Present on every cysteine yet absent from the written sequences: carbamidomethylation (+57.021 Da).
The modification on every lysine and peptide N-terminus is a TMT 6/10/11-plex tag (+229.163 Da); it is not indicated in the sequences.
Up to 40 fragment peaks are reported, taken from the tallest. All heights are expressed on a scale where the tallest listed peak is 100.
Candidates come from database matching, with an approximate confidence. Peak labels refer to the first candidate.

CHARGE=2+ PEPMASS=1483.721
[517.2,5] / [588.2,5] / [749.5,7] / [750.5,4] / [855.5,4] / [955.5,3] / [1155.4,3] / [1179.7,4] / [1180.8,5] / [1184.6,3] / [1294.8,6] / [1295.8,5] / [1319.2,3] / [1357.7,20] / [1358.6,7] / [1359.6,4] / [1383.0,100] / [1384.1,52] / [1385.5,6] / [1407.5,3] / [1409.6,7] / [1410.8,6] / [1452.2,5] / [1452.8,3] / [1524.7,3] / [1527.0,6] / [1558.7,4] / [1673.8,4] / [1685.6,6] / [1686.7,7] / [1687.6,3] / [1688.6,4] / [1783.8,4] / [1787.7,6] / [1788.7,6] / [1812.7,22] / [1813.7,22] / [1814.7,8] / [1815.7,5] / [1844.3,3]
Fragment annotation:
517.2 b3+
588.2 b4+
749.5 y7+
750.5 y7+ isotope
855.5 b7+
1179.7 y11+
1184.6 b10+
1294.8 y12+
1409.6 y13+
1410.8 y13+ isotope
1524.7 y14+
1787.7 b15+
1788.7 b15+ isotope
Candidates, best first:
- GTEAPAVVTEEEDDDEETAPPVIAPR [fairly confident]
PTMs: only the fixed ones | Chemical formula: C123[13C]4H201N30[15N]O50 | Explained intensity: 17% | Bonds covered: 9 of 25 | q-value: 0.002 | Protein match: Serine/threonine-protein kinase PAK 2 (PAK2, Q13177) | Neutral mass: 2965.427 Da | Order taken from the database: G1-E3, P5-V7, V8-E10, E16-A19, P20-R26

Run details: The sample was sourced from Homo sapiens. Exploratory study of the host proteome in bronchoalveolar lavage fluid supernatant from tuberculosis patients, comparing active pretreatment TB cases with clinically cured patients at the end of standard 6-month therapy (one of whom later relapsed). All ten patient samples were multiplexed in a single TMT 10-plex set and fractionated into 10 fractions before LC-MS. The sample was digested using trypsin. Instrument and fragmentation method: Orbitrap Fusion Lumos, CID. The fragment scans are low resolution (about ±0.5 m/z).